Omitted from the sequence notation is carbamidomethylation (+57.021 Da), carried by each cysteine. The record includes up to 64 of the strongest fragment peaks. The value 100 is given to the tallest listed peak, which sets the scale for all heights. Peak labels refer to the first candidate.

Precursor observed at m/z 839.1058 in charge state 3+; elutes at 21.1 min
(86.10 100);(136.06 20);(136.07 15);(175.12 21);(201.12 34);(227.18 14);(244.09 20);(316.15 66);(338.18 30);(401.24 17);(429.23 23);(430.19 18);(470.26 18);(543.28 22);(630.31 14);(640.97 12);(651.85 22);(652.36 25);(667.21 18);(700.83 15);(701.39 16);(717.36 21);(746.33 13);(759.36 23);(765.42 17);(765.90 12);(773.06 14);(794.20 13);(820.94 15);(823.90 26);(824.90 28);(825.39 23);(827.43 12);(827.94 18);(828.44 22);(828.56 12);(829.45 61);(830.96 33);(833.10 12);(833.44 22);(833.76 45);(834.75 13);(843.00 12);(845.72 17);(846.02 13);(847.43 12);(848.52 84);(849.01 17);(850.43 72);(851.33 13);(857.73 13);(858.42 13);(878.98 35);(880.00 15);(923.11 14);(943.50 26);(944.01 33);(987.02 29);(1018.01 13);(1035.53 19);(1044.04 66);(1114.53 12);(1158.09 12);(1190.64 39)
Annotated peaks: 86.10 [L/I immonium], 136.07 [Y immonium], 175.12 [y1], 201.12 [b2], 316.15 [b3], 338.18 [y2], 401.24 [a4], 429.23 [b4], 430.19 [int(SDIN)], 543.28 [b5], 630.31 [b6], 651.85 [y11++], 652.36 [y11++ M+1], 701.39 [y12++], 759.36 [b7], 765.42 [y13++], 820.94 [y14-NH3++], 829.45 [y14++], 833.10 [prec-H2O+++], 833.44 [prec-NH3+++], 858.42 [b8], 878.98 [y15++], 943.50 [y16++], 944.01 [y16++ M+1], 987.02 [y17++], 1035.53 [y18-NH3++], 1044.04 [y18++], 1114.53 [b10], 1158.09 [y20++]
Sequence: ISDINSEVQQVPLAESLKPEYR (confidence 0.99)
PTMs: none; Calculated mass: 2514.2966 Da; Backbone bonds with an ion: 12 of 21; Source protein: Sperm equatorial segment protein 1 (SPESP1, A0A9L0RL64); Observed mass: 2514.296 Da; Order not shown by the fragments: I1-S2, P12-E20

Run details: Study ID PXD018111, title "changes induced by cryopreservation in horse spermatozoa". Biological source: Equus caballus. Conditions of this sample: material: spermatozoa; method: UHPLC-Q-TOF MS/MS, positive mode. Enzymatic digestion was performed using trypsin. Fragmentation was done with CID.